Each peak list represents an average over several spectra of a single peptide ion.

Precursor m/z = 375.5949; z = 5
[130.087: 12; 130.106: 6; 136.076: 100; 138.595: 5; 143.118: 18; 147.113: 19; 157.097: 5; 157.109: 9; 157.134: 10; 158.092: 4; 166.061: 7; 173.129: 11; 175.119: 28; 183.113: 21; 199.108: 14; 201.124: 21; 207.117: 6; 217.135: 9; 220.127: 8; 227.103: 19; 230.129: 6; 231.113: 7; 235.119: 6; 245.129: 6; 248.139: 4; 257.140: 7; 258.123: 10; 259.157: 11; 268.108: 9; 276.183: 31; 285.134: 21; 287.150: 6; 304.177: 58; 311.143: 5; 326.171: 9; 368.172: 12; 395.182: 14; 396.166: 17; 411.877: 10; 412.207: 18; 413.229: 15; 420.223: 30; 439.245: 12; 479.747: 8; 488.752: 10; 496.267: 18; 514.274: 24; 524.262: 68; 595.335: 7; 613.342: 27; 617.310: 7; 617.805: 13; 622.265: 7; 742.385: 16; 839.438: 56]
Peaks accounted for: 136.08 is immonium Y | 524.26 is b4 | 304.18 is b2 | 839.44 is y7 | 276.18 is a2 | 420.22 is y7^2 | 175.12 is y1 | 613.34 is y5 | 514.27 is y4 | 285.13 is internal-FH | 201.12 is internal-VT | 183.11 is internal-VT-H2O | 227.10 is internal-PE | 496.27 is y4-H2O | 742.39 is y6 | 413.23 is y3 | 199.11 is internal-PE-CO | 617.81 is y10-NH3^2 | 439.25 is a3 | 173.13 is internal-VT-CO | 488.75 is y8^2 | 157.11 is y1-H2O | 326.17 is y8^3 | 479.75 is y8-H2O^2 | 257.14 is internal-FH-CO | 595.34 is y5-H2O | 617.31 is y10-H2O^2 | 207.12 is y3^2 | 287.15 is b2-NH3 | 235.12 is internal-HP | 157.10 is internal-GV | 311.14 is internal-FY | 158.09 is y1-NH3
Match: RFYGVQFHPEVTHTR
Reliability: almost certain, 99%
Next best: none close
Modified residues: none
Monoisotopic mass: 1872.9383 Da
Bond coverage: 9 of 14
Residues whose order the peaks leave open: R1-F2, Y3-G4, V5-F7, H13-T14

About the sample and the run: Species: Escherichia coli. Fragmentation technique: HCD.